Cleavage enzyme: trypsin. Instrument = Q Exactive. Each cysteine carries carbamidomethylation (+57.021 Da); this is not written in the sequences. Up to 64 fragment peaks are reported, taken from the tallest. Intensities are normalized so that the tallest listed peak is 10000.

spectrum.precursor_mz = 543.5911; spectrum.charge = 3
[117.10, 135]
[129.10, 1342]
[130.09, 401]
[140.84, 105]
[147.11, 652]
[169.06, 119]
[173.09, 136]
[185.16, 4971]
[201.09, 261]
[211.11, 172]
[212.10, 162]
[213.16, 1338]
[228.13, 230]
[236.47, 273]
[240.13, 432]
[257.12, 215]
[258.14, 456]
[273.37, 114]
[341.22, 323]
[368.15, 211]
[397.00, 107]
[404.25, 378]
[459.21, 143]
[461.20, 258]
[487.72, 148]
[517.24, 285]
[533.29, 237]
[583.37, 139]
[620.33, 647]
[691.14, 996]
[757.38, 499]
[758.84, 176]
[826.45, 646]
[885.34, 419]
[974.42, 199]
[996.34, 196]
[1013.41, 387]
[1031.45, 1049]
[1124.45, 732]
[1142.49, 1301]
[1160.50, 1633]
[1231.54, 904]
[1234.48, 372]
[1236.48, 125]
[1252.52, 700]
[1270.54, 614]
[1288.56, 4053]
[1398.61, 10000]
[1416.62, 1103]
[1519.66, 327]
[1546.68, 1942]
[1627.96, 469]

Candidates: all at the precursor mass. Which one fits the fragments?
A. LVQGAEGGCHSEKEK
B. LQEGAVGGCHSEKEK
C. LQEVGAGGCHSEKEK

Choice A, LVQGAEGGCHSEKEK.

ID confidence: fairly high, 90%
Ion assignments: 129.10 [y1-18], 130.09 [y1-17], 147.11 [y1], 173.09 [int(AE-28)], 185.16 [a2], 201.09 [int(AE)], 213.16 [b2], 228.13 [int(VQ)], 257.12 [int(QGA)], 258.14 [y2-18], 341.22 [b3], 404.25 [y3], 459.21 [y7^2+], 487.72 [y8^2+], 533.29 [y4], 620.33 [y5], 757.38 [y6], 974.42 [y8], 1031.45 [y9], 1142.49 [y10-18], 1160.50 [y10], 1231.54 [y11], 1270.54 [y12-18], 1288.56 [y12], 1398.61 [y13-18], 1416.62 [y13]